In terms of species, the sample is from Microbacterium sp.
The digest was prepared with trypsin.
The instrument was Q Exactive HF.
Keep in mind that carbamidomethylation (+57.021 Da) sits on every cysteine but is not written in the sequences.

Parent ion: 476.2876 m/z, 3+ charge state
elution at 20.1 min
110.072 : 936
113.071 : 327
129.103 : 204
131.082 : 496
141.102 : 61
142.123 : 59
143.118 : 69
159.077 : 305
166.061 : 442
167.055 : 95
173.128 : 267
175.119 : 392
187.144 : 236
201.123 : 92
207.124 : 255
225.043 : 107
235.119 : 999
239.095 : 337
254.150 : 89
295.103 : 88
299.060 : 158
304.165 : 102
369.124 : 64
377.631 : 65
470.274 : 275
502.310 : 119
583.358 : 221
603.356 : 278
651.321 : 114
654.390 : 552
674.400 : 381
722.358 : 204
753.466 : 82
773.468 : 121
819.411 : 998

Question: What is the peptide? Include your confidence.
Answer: RALELAVATAQKR
How sure: 0.99
Runners-up: none

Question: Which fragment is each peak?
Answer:
mz,ion
175.119,y1
470.274,b4
502.310,y4
583.358,b5
603.356,y5
654.390,b6
674.400,y6
753.466,b7
773.468,y7

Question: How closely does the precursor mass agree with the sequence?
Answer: m/z (calc) = 476.2878; error = -0.4 ppm.

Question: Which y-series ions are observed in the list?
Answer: y1, y4, y5, y6 and y7.

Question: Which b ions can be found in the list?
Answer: b4, b5, b6 and b7.

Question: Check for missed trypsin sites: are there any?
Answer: 2: after R1 and K12.